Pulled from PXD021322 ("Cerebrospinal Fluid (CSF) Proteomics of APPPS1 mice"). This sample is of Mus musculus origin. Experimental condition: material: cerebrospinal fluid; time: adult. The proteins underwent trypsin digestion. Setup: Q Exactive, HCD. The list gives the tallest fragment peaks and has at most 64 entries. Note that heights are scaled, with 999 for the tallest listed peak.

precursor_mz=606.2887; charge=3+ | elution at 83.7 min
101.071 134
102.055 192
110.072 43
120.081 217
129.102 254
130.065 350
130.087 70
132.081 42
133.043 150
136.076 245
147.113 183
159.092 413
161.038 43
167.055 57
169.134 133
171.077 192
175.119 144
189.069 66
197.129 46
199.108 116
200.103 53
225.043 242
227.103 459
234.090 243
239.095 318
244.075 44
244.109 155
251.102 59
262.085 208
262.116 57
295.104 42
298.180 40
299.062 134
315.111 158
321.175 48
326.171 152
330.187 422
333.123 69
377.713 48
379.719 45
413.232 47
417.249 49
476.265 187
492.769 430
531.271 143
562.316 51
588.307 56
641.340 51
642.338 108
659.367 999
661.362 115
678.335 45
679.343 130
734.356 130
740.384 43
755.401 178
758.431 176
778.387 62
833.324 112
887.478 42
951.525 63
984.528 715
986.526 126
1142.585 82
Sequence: C[Carbamidomethyl]TAQGWEPEVPC[Carbamidomethyl]VRK [99%]
Chemical formula: C77H121N23O24S2
Calculated mass: 1815.8396 Da
Precursor error: +2.6 ppm
Matched intensity: 64%
Order not shown by the fragments: C1-T2, Q4-E7, C12-R14
Assignments: 147.113: y1; 562.316: y4; 659.367: y5; 330.187: y5^2; 758.431: y6; 379.719: y6^2; 887.478: y7; 984.528: y8; 492.769: y8^2; 778.387: y13^2; 262.085: b2; 333.123: b3; 833.324: b7; 129.102: y1-H2O; 130.087: y1-NH3; 642.338: y5-NH3; 734.356: y12-NH3^2; 244.075: b2-H2O; 315.111: b3-H2O; 133.043: a1; 234.090: a2; 169.134: int(VP-CO); 197.129: int(VP); 199.108: int(EP-CO); 200.103: int(AQ); 227.103: int(EP); 244.109: int(GW); 326.171: int(PEV); 101.071: imm. Q; 102.055: imm. E; 159.092: imm. W